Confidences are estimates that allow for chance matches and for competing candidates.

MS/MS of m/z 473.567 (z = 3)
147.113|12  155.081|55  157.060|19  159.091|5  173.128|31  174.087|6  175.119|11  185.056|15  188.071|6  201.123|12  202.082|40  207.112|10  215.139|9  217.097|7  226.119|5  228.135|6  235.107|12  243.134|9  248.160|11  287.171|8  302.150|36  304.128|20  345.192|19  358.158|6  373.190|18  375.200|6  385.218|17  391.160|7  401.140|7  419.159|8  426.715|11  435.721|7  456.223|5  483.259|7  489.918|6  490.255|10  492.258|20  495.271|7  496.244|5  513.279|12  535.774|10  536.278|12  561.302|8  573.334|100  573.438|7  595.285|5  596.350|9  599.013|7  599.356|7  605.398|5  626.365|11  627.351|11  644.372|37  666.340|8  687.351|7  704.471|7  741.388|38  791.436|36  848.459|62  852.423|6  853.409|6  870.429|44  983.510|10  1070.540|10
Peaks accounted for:
- y1 +K, 147.113
- y2 +T, 248.160
- y3 +H, 385.218
- y4 +Q, 513.279
- y5 +I, 626.365
- y6 +D, 741.388
- y7 +E, 870.429
- y7^2, 435.721
- y8 +L, 983.510
- y8^2, 492.258
- y9 +S, 1070.540
- y9^2, 535.774
- y11^2 +NF, 666.340
- b2 +SN, 202.082
- y4-18, 495.271
- y4-17, 496.244
- y7-18, 852.423
- y7-17, 853.409
- y7-18^2, 426.715
- y8-18^2, 483.259
- b2-17, 185.056
- b4-17, 419.159
- a2, 174.087
- internal LED, 358.158
- y9^2 iso1, 536.278
Proposed sequence: SNFSLEDIQHTK [almost certain, 99%]
Mods: none
Formula: C61H95N17O22
Calculated mass: 1417.6838 Da
Explained intensity: 35%
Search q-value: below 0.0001
Observed mass: 1417.679 Da

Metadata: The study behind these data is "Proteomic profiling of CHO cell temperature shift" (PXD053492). The sample comes from Cricetulus griseus. Experimental condition: strain: CHO-K1 (monoclonal antibody producing); material: cells; medium: SFM-II; treatment: 37 °C (no shift). The digesting enzyme was trypsin. Fragment spectra were generated by HCD and measured on Orbitrap Eclipse.